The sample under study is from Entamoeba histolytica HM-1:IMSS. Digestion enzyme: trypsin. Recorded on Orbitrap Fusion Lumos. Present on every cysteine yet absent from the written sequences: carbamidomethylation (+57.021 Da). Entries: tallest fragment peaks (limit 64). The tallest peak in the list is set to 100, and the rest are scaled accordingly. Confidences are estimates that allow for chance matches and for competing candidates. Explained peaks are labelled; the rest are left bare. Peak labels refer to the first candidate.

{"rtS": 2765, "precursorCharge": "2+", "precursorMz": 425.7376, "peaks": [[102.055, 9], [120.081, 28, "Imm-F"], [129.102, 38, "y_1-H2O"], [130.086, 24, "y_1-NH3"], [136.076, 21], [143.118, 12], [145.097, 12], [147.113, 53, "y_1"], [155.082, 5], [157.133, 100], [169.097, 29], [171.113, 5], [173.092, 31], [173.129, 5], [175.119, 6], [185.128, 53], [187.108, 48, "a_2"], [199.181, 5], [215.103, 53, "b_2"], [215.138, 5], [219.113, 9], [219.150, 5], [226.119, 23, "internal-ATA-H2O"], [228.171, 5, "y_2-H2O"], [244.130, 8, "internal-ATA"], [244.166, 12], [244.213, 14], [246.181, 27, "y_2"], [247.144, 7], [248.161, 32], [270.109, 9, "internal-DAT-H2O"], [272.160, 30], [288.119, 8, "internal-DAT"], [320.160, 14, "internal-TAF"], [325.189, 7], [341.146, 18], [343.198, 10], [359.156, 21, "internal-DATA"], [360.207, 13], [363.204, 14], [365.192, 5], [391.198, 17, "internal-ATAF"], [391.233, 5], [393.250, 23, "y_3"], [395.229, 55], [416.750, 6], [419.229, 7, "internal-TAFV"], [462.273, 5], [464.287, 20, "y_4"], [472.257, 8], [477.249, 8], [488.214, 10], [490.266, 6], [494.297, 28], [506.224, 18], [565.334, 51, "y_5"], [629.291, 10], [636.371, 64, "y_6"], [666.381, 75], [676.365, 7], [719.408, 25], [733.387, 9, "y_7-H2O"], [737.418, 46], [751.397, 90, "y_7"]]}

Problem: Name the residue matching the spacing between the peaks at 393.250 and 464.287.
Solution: Gap of 71.037 observed, consistent with residue mass 71.037 for alanine (A).

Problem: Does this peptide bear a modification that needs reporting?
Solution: The answer is no.

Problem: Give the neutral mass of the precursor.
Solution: From (m/z − 1.00728) × 2 we get 849.461 Da.

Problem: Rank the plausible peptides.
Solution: VDATAFVK (0.99)
Probably co-isolated: LATAVFTK, charge 2, m/z 425.76; its peaks: b_2 185.13, y_2 248.16, y_3 395.23, y_4 494.30, y_6 666.38, y_7 737.42